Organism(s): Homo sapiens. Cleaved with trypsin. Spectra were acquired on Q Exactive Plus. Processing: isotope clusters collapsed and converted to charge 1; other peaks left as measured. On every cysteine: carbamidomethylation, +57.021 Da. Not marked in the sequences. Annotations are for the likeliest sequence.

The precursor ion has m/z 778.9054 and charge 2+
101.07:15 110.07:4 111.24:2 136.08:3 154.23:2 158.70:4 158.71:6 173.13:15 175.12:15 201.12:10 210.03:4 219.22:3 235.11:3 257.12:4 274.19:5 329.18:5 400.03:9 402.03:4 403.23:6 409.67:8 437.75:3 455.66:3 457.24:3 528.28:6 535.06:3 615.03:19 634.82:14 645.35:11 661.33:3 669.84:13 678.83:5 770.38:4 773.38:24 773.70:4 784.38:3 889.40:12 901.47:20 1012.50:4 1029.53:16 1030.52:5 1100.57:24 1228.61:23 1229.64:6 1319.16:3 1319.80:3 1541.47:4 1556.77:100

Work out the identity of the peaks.
y1 +R 175.12; y2 +V 274.19; y3 +E 403.23; y7 901.47; y8 +Q 1029.53; y9 +A 1100.57; y10 +Q 1228.61; b2 +SL 201.12; b3 +Q 329.18; b4 +Q 457.24; b5 +A 528.28; y8-NH3 1012.50; y11-H2O++ 669.84; a2 173.13; precursor-NH3++ 770.38; Imm-Q 101.07

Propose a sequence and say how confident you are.
SLQQAQQQLEEVR
Assignment confidence: 99%

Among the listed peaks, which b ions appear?
b2, b3, b4 and b5.

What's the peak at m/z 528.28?
m/z 528.28: b5, the first 5 residues (SLQQA), charge 1+.

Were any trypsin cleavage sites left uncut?
No missed cleavages.